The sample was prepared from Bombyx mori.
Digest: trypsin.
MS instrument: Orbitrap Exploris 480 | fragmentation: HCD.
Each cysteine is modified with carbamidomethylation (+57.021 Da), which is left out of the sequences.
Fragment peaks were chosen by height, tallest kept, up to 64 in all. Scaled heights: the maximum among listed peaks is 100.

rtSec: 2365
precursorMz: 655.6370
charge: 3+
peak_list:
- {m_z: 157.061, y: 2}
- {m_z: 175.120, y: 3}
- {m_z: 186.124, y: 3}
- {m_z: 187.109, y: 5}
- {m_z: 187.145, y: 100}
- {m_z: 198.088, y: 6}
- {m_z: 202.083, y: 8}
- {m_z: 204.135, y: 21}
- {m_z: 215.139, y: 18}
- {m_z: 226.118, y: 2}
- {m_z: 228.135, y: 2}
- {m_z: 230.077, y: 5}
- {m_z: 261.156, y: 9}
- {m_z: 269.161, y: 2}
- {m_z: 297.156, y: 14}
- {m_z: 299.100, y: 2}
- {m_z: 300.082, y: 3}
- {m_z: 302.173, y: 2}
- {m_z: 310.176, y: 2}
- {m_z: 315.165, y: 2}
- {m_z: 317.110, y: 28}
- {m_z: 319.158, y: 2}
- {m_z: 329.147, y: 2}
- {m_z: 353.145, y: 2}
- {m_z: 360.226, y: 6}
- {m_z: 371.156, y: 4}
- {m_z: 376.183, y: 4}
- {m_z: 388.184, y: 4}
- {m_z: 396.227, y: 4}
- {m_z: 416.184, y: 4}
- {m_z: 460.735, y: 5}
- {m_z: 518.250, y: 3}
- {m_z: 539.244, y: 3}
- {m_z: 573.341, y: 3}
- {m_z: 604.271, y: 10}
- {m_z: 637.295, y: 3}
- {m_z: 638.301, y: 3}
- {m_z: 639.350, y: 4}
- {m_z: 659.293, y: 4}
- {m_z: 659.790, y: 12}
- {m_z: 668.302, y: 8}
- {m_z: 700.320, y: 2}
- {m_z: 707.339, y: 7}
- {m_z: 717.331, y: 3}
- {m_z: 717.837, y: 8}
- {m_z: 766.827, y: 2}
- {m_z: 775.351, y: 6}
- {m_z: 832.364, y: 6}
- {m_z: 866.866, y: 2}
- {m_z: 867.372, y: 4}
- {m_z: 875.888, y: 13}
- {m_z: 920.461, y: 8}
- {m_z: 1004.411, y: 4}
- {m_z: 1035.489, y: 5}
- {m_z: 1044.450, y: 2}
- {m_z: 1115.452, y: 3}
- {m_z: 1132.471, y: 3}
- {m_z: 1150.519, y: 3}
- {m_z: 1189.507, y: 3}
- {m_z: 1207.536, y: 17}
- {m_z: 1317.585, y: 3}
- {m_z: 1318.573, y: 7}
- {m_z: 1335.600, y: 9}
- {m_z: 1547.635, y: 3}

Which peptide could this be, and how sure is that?
TLSNDVQGDDGRPAYGDGK [0.99]

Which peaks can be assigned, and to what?
y2-H2O+ = 186.124; y2-NH3+ = 187.109; a2+ = 187.145; int. SN = 202.083; y2+ = 204.135; b2+ = 215.139; int. VQ = 228.135; int. ND = 230.077; int. LSN-H2O = 297.156; int. SND-H2O = 299.100; b3+ = 302.173; int. LSN = 315.165; int. SND = 317.110; y3+ = 319.158; int. NDV = 329.147; y4+ = 376.183; y9++ = 460.735; y10++ = 518.250; y5+ = 539.244; y12++ = 604.271; y13-H2O++ = 659.293; y13-NH3++ = 659.790; y13++ = 668.302; y7+ = 707.339; y14++ = 717.837; y15++ = 775.351; y16++ = 832.364; y17-NH3++ = 867.372; y17++ = 875.888; y9+ = 920.461; y10+ = 1035.489; y11+ = 1150.519; y12+ = 1207.536; y13-H2O+ = 1317.585; y13-NH3+ = 1318.573; y13+ = 1335.600

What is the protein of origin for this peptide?
Low molecular mass lipoprotein 3 (LP3, Q00802), residues 119 to 137; number of other genes with the same peptide: 3.

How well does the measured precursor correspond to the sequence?
Calculated m/z: 655.6363; error: +1.0 ppm.